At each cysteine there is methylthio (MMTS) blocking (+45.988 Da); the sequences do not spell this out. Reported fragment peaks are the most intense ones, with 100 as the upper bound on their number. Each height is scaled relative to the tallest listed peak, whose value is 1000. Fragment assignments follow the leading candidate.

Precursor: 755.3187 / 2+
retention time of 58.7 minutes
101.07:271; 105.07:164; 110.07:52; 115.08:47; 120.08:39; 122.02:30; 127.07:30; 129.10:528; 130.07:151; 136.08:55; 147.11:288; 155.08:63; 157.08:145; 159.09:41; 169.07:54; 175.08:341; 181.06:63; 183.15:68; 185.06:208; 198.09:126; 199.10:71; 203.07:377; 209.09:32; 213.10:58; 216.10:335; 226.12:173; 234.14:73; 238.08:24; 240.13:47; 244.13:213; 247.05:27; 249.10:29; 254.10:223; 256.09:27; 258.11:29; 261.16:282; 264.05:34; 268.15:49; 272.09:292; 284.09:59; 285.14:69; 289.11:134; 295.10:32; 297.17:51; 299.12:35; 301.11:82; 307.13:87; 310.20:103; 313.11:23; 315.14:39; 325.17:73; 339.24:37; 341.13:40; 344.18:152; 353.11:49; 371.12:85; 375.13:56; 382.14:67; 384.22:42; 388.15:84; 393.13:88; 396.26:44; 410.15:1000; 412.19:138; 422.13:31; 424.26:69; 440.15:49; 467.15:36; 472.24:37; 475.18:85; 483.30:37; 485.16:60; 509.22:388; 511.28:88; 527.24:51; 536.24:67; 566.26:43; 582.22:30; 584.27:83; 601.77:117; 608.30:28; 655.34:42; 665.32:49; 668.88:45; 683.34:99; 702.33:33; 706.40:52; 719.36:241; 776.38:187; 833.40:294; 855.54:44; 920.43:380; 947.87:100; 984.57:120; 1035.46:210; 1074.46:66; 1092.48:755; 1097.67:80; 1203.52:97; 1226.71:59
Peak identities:
155.08 → internal GP
198.09 → internal SQ-H2O
203.07 → b2
216.10 → internal SQ
244.13 → y2-NH3
261.16 → y2
264.05 → internal CN
272.09 → b3-H2O
301.11 → internal QGD
393.13 → y3-NH3
410.15 → y3
475.18 → b5
509.22 → y4
601.77 → y12-H2O^2+
702.33 → y6-NH3
719.36 → y6
776.38 → y7
833.40 → y8
920.43 → y9
1035.46 → y10
1092.48 → y11
1203.52 → y12-NH3
Leading candidate: DSSQGDSGGPLVCNK
Confidence in the match: confident, 99%
Monoisotopic mass: 1508.6235 Da | Matched intensity: 47% | Bonds covered: 10 of 14 | Order not shown by the fragments: D1-S2, S3-Q4, P10-L11, N14-K15

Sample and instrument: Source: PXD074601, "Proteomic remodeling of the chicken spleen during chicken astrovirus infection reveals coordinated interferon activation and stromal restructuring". The sample originates from Gallus gallus. The sample: strain: specific-pathogen-free White Leghorn; material: spleen; time: 4 days post-infection. Peptides were produced with trypsin as the protease. The instrument used was Q Exactive.